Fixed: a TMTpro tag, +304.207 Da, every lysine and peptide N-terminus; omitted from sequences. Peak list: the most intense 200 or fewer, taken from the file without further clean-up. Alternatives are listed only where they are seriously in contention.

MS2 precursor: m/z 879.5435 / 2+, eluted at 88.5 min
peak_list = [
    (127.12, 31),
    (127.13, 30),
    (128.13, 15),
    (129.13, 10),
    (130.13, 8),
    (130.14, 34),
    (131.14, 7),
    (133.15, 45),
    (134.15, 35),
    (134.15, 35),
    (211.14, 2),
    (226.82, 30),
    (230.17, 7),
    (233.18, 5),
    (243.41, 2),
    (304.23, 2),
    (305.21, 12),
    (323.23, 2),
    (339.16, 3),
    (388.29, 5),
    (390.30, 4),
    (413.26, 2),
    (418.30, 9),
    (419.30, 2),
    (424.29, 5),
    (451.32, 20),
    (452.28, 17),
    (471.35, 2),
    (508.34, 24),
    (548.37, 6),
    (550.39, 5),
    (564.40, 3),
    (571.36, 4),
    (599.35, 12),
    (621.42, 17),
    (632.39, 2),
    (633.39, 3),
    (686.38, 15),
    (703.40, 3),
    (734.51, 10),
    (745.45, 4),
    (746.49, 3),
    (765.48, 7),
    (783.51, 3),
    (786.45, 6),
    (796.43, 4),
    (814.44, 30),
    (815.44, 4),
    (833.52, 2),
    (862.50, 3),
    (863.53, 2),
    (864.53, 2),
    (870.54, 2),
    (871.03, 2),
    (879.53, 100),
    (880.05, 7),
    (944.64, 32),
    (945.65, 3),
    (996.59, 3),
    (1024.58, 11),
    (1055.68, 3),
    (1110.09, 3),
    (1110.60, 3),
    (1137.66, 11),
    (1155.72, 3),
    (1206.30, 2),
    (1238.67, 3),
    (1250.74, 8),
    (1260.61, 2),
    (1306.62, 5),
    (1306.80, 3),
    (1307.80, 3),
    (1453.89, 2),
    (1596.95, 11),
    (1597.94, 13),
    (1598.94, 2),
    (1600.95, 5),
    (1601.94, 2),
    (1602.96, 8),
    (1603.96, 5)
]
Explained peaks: 451.32 -> y1+ +K, 508.34 -> y2+ +G, 621.42 -> y3+ +L, 734.51 -> y4+ +L, 944.64 -> y6+ +PL, 1306.80 -> y9+ +FSQ, 452.28 -> b1+ +F, 599.35 -> b2+ +F, 686.38 -> b3+ +S, 814.44 -> b4+ +Q, 1024.58 -> b6+ +PL, 1137.66 -> b7+ +L, 1250.74 -> b8+ +L, 1055.68 -> y7-NH3+, 796.43 -> b4-H2O+, 424.29 -> a1+, 571.36 -> a2+, 786.45 -> a4+, 996.59 -> a6+, 870.54 -> p-H2O++, 871.03 -> p-NH3++, 211.14 -> PL internal, 305.21 -> intact tag, 127.12 -> tag reporter, 127.13 -> tag reporter, 128.13 -> tag reporter, 129.13 -> tag reporter, 130.13 -> tag reporter, 130.14 -> tag reporter, 131.14 -> tag reporter, 133.15 -> tag reporter, 134.15 -> tag reporter, 134.15 -> tag reporter, 815.44 -> b4+ iso1, 945.65 -> y6+ iso1, 1307.80 -> y9+ iso1
Proposed peptide: FFSQPLLLGK
Match probability: 99%
Alternative assignments: none
Formula: C73[13C]14H138N14[15N]4O19 | Calculated mass: 1757.0737 Da | Precursor error: -0.7 ppm | Explained intensity: 63% | Bonds covered: 8 of 9 | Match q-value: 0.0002

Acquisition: Protein digestion was performed with trypsin. Analysis was carried out on Orbitrap Fusion Lumos.